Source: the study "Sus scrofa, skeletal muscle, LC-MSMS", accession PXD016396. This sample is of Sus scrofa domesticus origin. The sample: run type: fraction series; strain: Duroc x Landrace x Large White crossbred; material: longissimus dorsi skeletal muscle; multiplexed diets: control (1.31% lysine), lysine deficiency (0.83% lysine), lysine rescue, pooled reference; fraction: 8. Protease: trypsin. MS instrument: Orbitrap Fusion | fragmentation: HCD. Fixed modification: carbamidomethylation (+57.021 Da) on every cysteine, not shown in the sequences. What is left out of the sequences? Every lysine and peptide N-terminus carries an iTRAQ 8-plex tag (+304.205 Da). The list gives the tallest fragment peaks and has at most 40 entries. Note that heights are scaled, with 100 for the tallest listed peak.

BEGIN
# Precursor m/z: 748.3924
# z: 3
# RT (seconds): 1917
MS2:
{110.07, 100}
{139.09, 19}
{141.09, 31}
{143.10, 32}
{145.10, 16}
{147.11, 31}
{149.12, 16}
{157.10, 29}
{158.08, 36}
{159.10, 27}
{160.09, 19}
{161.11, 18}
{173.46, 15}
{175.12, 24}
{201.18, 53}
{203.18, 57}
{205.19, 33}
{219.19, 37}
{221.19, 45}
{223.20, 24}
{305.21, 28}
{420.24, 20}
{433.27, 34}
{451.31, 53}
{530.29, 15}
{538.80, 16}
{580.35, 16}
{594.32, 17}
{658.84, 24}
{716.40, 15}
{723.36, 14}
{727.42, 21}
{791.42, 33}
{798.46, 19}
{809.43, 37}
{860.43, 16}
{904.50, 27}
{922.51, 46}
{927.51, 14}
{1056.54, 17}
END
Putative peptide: QSTSTLHQEEAFEK
ID confidence: 99%
Formula: C83[13C]14H155N25[15N]2O33; Calculated mass: 2242.1691 Da; Error: -6.1 ppm; Share of listed intensity explained: 43%; Residues the ladder does not order: S2-T5
Fragment ions: 110.07: imm H; 433.27: b1; 451.31: y1; 530.29: b7^2+; 580.35: y2; 594.32: b8^2+; 658.84: b9^2+; 723.36: b10^2+; 727.42: y3; 791.42: b5-18; 798.46: y4; 809.43: b5; 904.50: b6-18; 922.51: b6; 927.51: y5; 1056.54: y6